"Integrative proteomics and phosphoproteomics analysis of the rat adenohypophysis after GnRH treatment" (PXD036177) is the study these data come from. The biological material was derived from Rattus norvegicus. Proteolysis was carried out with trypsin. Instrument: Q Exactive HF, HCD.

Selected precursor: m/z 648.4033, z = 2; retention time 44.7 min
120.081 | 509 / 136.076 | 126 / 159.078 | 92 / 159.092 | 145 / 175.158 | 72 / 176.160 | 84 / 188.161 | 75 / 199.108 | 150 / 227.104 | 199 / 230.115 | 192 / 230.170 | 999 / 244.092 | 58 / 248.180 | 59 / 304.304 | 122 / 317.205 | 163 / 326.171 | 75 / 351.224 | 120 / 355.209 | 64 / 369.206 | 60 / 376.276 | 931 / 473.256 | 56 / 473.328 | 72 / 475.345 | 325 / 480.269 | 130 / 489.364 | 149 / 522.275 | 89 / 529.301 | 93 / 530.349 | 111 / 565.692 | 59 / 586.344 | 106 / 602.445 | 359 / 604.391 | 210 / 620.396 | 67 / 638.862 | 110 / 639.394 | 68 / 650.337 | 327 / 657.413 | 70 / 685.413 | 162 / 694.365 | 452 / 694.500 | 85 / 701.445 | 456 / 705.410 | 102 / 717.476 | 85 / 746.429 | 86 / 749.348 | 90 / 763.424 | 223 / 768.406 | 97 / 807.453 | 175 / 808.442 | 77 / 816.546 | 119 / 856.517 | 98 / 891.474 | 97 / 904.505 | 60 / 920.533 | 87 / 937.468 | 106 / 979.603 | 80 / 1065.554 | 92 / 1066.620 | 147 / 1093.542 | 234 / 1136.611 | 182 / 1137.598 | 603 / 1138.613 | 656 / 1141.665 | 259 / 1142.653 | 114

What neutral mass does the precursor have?
Take the m/z, subtract 1.00728, multiply what remains by 2, and you get 1294.792 Da.

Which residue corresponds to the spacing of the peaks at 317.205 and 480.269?
The gap comes to 163.064. The residue that fits is tyrosine (Y), residue mass 163.063.

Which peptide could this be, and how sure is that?
[+229.1629]-SYVDLLK[+229.1629]
Assignment confidence: firm
Other candidates: none in contention

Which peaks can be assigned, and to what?
136.076 [imm Y] | 230.170 [intact tag] | 317.205 [b1] | 376.276 [y1] | 480.269 [b2] | 489.364 [y2] | 602.445 [y3] | 639.394 [precursor-H2O²⁺] | 694.365 [b4] | 717.476 [y4] | 807.453 [b5] | 816.546 [y5] | 920.533 [b6] | 979.603 [y6]
Apparently also in the isolation window: [+229.1629]-EYQISAGDFPEVK[+229.1629], charge 3, m/z 647.69; its peaks: 475.345 [y2] | 604.391 [y3] | 650.337 [b3] | 701.445 [y4] | 763.424 [b4] | 1093.542 [b8]